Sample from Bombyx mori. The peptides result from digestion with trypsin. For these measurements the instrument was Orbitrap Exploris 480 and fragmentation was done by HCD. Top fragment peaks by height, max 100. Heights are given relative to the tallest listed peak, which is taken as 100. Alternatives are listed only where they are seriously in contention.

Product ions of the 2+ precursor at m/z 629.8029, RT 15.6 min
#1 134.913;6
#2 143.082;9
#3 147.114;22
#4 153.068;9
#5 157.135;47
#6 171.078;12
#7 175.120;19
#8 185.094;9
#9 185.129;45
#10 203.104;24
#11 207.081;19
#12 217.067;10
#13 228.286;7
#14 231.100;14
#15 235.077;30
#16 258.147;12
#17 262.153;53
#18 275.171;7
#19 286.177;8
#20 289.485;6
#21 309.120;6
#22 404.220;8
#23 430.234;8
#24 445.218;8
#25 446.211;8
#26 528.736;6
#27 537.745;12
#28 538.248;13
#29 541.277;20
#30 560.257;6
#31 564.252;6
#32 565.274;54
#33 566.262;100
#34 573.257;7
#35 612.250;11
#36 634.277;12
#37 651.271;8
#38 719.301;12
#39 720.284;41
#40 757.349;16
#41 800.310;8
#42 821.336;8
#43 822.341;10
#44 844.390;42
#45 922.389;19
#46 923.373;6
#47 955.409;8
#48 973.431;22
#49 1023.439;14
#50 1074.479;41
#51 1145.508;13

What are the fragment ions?
- y1, 147.114
- y2, 275.171
- y3, 404.220
- y4, 541.277
- y6, 757.349
- y7, 844.390
- y8, 973.431
- y9, 1074.479
- y9²⁺, 537.745
- y10, 1145.508
- y10²⁺, 573.257
- b2, 185.129
- b3, 286.177
- y2-NH3, 258.147
- y8-H2O, 955.409
- y9-H2O²⁺, 528.736
- y10-H2O²⁺, 564.252
- a2, 157.135
- y9²⁺ 13C, 538.248

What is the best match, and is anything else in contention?
#1 LATESSEHEQK	99%

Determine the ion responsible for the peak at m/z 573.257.
m/z 573.257 is labelled y10²⁺, which refers to the last 10 residues (ATESSEHEQK), charge 2+.

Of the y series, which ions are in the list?
y1, y2, y3, y4, y6, y7, y8, y9 and y10.

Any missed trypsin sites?
It has none.